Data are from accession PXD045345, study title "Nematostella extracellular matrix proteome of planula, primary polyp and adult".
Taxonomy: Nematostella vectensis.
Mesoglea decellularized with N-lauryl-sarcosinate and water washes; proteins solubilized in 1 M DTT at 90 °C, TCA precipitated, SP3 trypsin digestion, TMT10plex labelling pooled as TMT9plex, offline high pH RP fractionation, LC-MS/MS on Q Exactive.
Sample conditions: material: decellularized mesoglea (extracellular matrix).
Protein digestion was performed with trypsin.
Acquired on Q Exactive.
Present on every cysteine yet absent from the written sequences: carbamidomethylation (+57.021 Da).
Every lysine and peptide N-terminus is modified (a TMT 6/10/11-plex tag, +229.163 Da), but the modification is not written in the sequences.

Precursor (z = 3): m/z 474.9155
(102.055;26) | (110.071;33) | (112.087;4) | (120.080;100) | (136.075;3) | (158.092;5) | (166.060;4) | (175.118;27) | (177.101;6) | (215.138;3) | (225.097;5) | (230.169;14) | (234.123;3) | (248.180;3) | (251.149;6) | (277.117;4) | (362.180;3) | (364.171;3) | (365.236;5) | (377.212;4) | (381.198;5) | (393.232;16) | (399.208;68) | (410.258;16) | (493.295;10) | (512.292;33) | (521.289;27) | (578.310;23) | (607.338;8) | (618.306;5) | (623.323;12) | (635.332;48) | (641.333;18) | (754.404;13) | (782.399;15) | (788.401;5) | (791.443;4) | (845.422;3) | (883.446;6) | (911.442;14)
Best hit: YQGGFEIHSR, 99%
PTMs: only the fixed ones; Chemical formula: C61[13C]4H96N17[15N]O18; Calculated monoisotopic mass: 1421.7255 Da; Error: -0.5 ppm; Explained intensity: 92%; Cleavages seen: 8 of 9; Protein: L-fucose kinase (NEMVEDRAFT_v1g168454, A7SAS0); Protein positions: 786-795; Species: Nematostella vectensis; Residues whose order the peaks leave open: H8-S9
Matched peaks:
- Imm-E, 102.06
- Imm-H, 110.07
- Imm-R-NH3, 112.09
- Imm-F, 120.08
- Imm-Y, 136.08
- y1-NH3, 158.09
- y1, 175.12
- int. HS, 225.10
- tag ion, 230.17
- int. IH, 251.15
- int. FE, 277.12
- a1, 365.24
- y3-H2O, 381.20
- b1, 393.23
- y3, 399.21
- a2, 493.30
- y4, 512.29
- b2, 521.29
- b3, 578.31
- a4, 607.34
- b4-NH3, 618.31
- y5-H2O, 623.32
- b4, 635.33
- y5, 641.33
- a5, 754.40
- b5, 782.40
- y6, 788.40
- y7, 845.42
- a6, 883.45
- b6, 911.44